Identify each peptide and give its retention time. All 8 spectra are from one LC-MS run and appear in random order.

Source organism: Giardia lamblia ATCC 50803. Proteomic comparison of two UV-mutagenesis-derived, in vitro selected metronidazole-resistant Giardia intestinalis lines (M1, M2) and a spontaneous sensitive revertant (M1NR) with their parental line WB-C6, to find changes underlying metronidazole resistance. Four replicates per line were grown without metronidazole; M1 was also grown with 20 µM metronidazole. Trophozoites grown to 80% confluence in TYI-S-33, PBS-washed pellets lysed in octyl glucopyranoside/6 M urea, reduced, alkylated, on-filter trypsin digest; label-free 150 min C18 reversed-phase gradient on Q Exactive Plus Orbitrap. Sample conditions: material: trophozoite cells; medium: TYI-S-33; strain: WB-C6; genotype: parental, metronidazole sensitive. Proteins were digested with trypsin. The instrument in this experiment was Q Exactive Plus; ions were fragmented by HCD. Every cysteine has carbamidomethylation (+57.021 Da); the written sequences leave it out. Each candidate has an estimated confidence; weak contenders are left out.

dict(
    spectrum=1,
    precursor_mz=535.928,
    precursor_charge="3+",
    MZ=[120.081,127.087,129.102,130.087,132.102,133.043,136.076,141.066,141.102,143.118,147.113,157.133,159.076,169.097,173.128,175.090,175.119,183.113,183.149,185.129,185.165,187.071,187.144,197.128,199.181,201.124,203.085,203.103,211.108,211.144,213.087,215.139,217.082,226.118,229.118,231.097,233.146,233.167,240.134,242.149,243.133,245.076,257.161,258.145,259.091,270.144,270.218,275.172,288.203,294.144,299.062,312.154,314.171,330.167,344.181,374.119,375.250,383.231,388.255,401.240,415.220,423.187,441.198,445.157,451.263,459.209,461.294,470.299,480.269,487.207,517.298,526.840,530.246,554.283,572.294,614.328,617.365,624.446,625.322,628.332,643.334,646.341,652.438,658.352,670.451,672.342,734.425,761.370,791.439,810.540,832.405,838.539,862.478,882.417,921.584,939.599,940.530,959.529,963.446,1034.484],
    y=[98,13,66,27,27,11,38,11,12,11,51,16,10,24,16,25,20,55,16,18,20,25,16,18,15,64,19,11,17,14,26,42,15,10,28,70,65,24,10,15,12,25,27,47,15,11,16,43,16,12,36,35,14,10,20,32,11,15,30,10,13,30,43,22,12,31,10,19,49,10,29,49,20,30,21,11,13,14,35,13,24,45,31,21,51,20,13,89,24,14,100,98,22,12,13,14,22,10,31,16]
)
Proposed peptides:
  EVTEIAMADEEIQK | 99%
Fragment matches:
mz,ion
129.10,y1-H2O
130.09,y1-NH3
147.11,y1
201.12,a2
211.11,b2-H2O
229.12,b2
257.16,y2-H2O
258.15,y2-NH3
275.17,y2
312.15,b3-H2O
314.17,EIA internal
330.17,b3
344.18,TEI internal
374.12,DEE internal
388.26,y3
415.22,TEIA internal
441.20,b4-H2O
445.16,ADEE internal
459.21,b4
487.21,DEEI internal
517.30,y4
554.28,b5-H2O
572.29,b5
625.32,b6-H2O
628.33,y5-H2O
643.33,b6
646.34,y5
761.37,y6
832.41,y7
963.45,y8
1034.48,y9
Retention time: 64.3 min

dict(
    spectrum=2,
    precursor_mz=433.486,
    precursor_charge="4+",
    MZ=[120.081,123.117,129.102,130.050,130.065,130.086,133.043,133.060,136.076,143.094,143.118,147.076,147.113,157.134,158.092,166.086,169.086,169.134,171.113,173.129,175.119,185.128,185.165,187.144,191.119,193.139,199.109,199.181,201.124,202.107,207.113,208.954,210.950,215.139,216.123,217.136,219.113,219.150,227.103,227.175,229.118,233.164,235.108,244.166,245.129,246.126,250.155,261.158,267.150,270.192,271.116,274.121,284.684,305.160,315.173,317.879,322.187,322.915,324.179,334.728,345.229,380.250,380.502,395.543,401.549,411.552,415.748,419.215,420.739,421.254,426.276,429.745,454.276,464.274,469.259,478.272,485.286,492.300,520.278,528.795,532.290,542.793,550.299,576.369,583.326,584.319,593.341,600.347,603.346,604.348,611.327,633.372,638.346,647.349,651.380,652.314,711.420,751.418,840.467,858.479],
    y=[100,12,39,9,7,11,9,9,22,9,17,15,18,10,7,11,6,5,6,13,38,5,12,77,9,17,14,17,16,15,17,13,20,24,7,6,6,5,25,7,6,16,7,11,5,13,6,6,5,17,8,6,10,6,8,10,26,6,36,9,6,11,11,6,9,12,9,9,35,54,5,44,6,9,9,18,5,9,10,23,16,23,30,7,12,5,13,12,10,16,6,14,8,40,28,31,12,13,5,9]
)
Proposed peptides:
  RLPSEKFPEPEVFR | 99%
Fragment matches:
mz,ion
120.08,imm F
158.09,y1-NH3
175.12,y1
270.19,b2
305.16,y2-NH3
315.17,y5-H2O++
322.19,y2
324.18,y5++
420.74,b7-H2O++
421.25,y3
429.75,b7++
454.28,b4
469.26,b8-H2O++
478.27,b8++
532.29,y4-H2O
542.79,b9++
550.30,y4
583.33,b5
647.35,y5
711.42,b6
840.47,b7-H2O
858.48,b7
Retention time: 58.1 min

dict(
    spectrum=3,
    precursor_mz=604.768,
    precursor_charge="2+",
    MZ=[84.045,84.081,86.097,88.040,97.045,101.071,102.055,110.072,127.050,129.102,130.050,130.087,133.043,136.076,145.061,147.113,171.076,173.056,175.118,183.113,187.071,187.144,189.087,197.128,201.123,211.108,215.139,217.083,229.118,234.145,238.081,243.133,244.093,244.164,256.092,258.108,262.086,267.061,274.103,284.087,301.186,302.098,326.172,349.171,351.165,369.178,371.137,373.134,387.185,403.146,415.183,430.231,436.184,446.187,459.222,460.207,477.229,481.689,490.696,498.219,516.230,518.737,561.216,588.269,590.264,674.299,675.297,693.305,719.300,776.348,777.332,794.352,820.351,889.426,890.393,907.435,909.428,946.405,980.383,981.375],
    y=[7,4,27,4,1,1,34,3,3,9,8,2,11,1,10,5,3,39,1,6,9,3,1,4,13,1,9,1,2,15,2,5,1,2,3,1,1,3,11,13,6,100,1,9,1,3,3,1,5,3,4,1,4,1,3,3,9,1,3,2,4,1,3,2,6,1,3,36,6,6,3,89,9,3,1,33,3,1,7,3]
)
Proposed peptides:
  DGEITSEQDSK | 99%
Fragment matches:
mz,ion
84.05,imm E-H2O
84.08,imm K-NH3
86.10,imm L/I
88.04,a1
101.07,imm Q
102.06,imm E
129.10,y1-H2O
130.09,y1-NH3
145.06,a2
147.11,y1
171.08,TS-H2O internal
173.06,b2
187.07,GE internal
187.14,IT-CO internal
189.09,TS internal
197.13,IT-H2O internal
215.14,IT internal
217.08,SE internal
234.15,y2
243.13,EI internal
244.09,QD internal
258.11,EQ internal
274.10,a3
284.09,b3-H2O
302.10,b3
349.17,y3
373.13,EQD internal
387.19,a4
415.18,b4
446.19,TSEQ internal
459.22,y4-H2O
460.21,y4-NH3
477.23,y4
498.22,b5-H2O
516.23,b5
675.30,y6-H2O
693.31,y6
776.35,y7-H2O
777.33,y7-NH3
794.35,y7
889.43,y8-H2O
907.44,y8
Retention time: 16.5 min

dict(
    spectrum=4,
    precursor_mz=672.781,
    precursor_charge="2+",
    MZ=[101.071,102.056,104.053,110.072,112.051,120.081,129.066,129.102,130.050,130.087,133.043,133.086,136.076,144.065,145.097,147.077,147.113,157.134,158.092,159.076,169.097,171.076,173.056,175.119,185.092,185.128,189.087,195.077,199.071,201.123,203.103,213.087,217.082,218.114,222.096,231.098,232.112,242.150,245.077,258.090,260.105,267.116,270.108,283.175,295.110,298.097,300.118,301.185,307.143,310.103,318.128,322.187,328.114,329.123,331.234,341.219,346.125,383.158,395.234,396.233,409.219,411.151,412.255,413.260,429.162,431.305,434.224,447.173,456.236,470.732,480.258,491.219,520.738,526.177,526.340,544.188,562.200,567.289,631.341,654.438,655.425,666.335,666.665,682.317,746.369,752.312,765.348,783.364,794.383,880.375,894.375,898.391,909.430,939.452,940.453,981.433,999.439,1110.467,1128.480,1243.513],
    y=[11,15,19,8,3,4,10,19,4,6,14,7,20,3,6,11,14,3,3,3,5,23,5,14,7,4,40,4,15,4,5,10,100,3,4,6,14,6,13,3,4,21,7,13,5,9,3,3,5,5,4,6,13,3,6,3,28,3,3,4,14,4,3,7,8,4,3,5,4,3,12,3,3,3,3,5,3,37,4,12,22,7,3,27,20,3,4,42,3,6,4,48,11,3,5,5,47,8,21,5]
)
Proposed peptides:
  TDETDTDSASFR | 99%
Fragment matches:
mz,ion
102.06,imm E
120.08,imm F
158.09,y1-NH3
159.08,SA internal
175.12,y1
189.09,a2
199.07,b2-H2O
203.10,ET-CO internal
213.09,ET-H2O internal
217.08,b2
231.10,ET internal
245.08,DE internal
318.13,a3
322.19,y2
328.11,b3-H2O
346.13,b3
409.22,y3
429.16,b4-H2O
447.17,b4
480.26,y4
491.22,y9-H2O++
544.19,b5-H2O
562.20,b5
567.29,y5
682.32,y6
765.35,y7-H2O
783.36,y7
880.38,y8-H2O
898.39,y8
981.43,y9-H2O
999.44,y9
1110.47,y10-H2O
1128.48,y10
1243.51,y11
Retention time: 31.1 min

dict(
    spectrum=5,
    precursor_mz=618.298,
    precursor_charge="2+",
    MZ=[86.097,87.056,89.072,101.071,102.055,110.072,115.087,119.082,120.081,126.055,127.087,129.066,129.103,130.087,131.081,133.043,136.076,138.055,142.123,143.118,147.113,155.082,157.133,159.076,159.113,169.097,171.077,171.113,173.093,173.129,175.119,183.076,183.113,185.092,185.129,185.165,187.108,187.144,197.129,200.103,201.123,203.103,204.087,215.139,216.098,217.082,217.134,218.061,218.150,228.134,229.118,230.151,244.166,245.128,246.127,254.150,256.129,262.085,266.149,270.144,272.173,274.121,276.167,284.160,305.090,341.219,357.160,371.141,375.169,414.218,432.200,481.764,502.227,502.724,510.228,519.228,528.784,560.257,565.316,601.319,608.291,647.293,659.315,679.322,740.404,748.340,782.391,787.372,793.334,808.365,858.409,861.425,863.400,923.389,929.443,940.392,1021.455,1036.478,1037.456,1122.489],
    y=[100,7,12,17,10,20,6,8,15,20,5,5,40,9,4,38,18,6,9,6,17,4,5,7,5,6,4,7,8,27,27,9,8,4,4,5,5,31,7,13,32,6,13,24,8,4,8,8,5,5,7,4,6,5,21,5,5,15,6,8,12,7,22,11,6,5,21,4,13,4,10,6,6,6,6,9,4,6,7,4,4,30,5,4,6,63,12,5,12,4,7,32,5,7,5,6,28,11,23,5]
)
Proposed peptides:
  ITCLTSQCPR | 99%
Fragment matches:
mz,ion
86.10,imm L/I
101.07,imm Q
133.04,imm C(cam)
175.12,y1
187.14,a2
197.13,b2-H2O
215.14,b2
272.17,y2
357.16,b3-H2O
375.17,b3
432.20,y3
502.23,y8-H2O++
502.72,y8-H2O++ 13C
560.26,y4
647.29,y5
748.34,y6
787.37,b7-NH3
861.43,y7
1021.46,y8
Retention time: 31.7 min

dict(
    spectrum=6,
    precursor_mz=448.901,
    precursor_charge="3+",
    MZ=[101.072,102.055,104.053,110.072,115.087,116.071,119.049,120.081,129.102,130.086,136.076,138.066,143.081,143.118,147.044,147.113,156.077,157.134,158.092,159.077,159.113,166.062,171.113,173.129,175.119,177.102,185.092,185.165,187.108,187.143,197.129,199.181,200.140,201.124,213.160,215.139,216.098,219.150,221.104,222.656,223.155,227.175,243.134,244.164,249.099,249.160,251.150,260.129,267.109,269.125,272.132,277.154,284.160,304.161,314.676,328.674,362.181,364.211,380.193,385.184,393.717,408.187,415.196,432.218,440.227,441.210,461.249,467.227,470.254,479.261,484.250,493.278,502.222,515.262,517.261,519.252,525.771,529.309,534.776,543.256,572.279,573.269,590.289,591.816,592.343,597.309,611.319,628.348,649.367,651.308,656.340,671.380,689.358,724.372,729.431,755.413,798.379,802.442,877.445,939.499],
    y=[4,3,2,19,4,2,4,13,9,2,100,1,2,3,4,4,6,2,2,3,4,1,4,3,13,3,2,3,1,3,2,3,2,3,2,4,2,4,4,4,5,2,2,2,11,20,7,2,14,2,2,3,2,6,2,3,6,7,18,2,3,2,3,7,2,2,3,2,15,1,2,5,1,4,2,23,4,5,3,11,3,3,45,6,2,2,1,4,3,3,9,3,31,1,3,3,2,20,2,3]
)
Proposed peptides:
  YLEHLVASQER | 99%
Fragment matches:
mz,ion
101.07,imm Q
102.06,imm E
110.07,imm H
136.08,imm Y
143.12,VA-CO internal
158.09,y1-NH3
159.08,AS internal
171.11,VA internal
175.12,y1
185.17,LV-CO internal
213.16,LV internal
215.14,LE-CO internal
216.10,SQ internal
223.16,HL-CO internal
243.13,LE internal
249.10,EH-H2O internal
249.16,a2
251.15,HL internal
260.13,y4++
267.11,EH internal
272.13,b4++
277.15,b2
304.16,y2
328.67,b5++
362.18,LEH-H2O internal
380.19,LEH internal
415.20,y3-NH3
432.22,y3
461.25,y8-H2O++
470.25,y8++
479.26,EHLV internal
493.28,LEHL internal
502.22,y4-NH3
515.26,a4
519.25,y4
525.77,y9-H2O++
534.78,y9++
543.26,b4
572.28,y5-H2O
573.27,y5-NH3
590.29,y5
628.35,a5
656.34,b5
689.36,y6
755.41,b6
802.44,y7
939.50,y8
Retention time: 40.8 min

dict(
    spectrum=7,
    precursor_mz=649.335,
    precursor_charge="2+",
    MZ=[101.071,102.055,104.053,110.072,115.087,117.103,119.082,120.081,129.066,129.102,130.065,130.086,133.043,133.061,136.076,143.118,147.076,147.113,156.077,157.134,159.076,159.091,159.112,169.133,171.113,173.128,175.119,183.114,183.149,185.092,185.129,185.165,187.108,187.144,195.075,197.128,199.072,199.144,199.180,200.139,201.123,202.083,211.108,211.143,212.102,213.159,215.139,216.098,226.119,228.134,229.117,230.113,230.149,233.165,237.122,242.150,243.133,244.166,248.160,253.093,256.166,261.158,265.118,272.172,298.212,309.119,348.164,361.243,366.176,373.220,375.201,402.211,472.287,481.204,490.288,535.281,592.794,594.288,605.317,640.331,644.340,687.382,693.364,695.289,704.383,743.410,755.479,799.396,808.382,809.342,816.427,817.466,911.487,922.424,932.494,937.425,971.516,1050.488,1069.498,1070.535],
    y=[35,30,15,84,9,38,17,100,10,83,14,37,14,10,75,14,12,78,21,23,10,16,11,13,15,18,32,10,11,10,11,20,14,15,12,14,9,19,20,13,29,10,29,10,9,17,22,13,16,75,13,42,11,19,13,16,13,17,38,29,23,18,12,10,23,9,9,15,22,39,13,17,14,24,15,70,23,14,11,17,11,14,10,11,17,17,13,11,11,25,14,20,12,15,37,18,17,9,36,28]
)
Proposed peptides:
  LDHDLVDELTK | 99%
Fragment matches:
mz,ion
102.06,imm E
110.07,imm H
129.10,y1-H2O
130.09,y1-NH3
147.11,y1
201.12,a2
211.11,b2-H2O
229.12,b2
230.15,y2-H2O
248.16,y2
348.16,b3-H2O
361.24,y3
366.18,b3
481.20,b4
490.29,y4
535.28,y9++
592.79,y10++
594.29,b5
605.32,y5
640.33,p-H2O++
693.36,b6
704.38,y6
808.38,b7
817.47,y7
932.49,y8
937.43,b8
Retention time: 63.3 min

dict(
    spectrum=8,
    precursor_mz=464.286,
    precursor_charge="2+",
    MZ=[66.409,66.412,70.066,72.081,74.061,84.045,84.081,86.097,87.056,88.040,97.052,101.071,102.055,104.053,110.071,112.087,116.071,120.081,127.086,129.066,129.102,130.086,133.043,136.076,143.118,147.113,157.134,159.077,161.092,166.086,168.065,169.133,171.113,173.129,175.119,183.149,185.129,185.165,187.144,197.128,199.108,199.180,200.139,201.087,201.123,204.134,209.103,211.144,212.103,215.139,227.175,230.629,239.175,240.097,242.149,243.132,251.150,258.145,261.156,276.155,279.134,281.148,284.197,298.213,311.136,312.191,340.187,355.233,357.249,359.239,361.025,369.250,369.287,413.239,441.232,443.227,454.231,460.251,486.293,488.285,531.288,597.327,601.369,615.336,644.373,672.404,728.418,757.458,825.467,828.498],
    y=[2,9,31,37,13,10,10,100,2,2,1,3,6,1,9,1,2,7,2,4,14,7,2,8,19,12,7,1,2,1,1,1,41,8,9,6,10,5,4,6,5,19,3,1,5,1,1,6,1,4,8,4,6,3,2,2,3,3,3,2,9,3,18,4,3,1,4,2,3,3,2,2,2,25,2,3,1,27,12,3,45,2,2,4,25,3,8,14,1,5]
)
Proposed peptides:
  VALIAPSTR | 99%
Fragment matches:
mz,ion
70.07,imm P
72.08,imm V
74.06,imm T
86.10,imm L/I
112.09,imm R-NH3
143.12,a2
157.13,AL-CO internal
171.11,b2
175.12,y1
185.13,AL internal
199.18,LI-CO internal
227.18,LI internal
230.63,y4++
284.20,b3
298.21,ALI internal
369.25,ALIA internal
443.23,y4-NH3
460.25,y4
531.29,y5
644.37,y6
757.46,y7
828.50,y8
Another precursor seems to contribute: TPLEPLEK, charge 2, m/z 463.76; its peaks: y1 147.11, b2 199.11, y2 276.16, b3 312.19, b4 441.23, y4 486.29, y5 615.34, y6 728.42, y7 825.47
Retention time: 40.0 min